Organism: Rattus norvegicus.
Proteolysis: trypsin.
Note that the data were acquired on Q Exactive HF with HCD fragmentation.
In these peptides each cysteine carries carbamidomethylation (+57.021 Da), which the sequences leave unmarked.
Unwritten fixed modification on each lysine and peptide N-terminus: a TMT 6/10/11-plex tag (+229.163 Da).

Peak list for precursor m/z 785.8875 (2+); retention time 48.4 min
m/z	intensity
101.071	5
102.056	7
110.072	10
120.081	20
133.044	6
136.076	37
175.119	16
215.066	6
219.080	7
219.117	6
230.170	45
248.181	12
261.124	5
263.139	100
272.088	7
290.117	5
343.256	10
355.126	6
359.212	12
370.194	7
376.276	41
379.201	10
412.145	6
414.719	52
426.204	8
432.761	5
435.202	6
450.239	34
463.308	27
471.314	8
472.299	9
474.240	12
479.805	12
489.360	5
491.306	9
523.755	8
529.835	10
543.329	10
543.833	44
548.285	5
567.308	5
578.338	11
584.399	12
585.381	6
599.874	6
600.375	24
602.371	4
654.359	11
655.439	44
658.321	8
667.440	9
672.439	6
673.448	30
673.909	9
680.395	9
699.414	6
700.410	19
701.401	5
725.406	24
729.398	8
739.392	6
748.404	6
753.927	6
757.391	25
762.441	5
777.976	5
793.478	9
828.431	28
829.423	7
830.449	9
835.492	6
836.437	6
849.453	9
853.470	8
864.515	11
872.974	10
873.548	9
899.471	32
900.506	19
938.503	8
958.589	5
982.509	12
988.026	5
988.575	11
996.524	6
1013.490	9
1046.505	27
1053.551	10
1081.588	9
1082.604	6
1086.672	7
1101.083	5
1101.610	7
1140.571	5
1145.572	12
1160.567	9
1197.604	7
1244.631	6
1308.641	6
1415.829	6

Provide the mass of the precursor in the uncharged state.
Subtract 1.00728 from the m/z and multiply the result by 2: 1569.760 Da.

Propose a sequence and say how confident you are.
DEPSVAAM[Oxidation]VYPF, 0.98

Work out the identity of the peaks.
263.139 y2 | 426.204 y3 | 474.240 b2 | 658.321 b4 | 757.391 b5 | 828.431 b6 | 899.471 b7 | 1046.505 b8 | 1145.572 b9 | 1308.641 b10 | 849.453 y8-CH4SO | 982.509 b8-CH4SO | 1244.631 b10-CH4SO | 729.398 a5 | 290.117 internal AAM[Oxidation] | 102.056 imm(E) | 120.081 imm(F) | 136.076 imm(Y) | 230.170 intact tag

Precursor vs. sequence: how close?
The error is +1.1 ppm, given a calculated m/z of 785.8867.

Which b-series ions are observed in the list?
b2, b4, b5, b6, b7, b8, b9 and b10.

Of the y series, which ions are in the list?
y2 and y3.